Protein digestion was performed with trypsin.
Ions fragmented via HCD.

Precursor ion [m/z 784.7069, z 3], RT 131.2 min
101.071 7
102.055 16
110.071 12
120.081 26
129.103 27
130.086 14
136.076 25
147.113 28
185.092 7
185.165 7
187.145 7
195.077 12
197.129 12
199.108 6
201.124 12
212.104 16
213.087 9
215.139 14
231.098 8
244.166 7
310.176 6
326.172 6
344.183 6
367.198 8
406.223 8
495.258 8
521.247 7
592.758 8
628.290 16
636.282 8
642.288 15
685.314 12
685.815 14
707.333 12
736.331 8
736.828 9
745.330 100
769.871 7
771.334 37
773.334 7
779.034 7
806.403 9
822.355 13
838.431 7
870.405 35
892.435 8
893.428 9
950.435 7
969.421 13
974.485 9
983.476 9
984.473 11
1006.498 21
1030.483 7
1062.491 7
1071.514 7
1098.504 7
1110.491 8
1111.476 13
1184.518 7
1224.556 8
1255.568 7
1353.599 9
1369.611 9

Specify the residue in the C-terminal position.
Lysine (K).

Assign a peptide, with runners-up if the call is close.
{"NPELDRIATEDDLVEM(ox)QGYK": "very high"}

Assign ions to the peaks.
147.113 y1, 310.176 y2, 367.198 y3, 495.258 y4, 642.288 y5, 771.334 y6, 870.405 y7, 983.476 y8, 1098.504 y9, 892.435 y15 2+, 1006.498 y17 2+, 212.104 b2, 838.431 b7, 1369.611 b12, 685.314 b12 2+, 129.103 y1-H2O, 130.086 y1-NH3, 707.333 y6-CH4SO, 806.403 y7-CH4SO, 974.485 y17-CH4SO 2+, 1062.491 y18-NH3 2+, 195.077 b2-NH3, 779.034 prec-NH3 3+, 101.071 immonium Q, 102.055 immonium E, 136.076 immonium Y, 685.815 b12 2+ isotope, 984.473 y8 isotope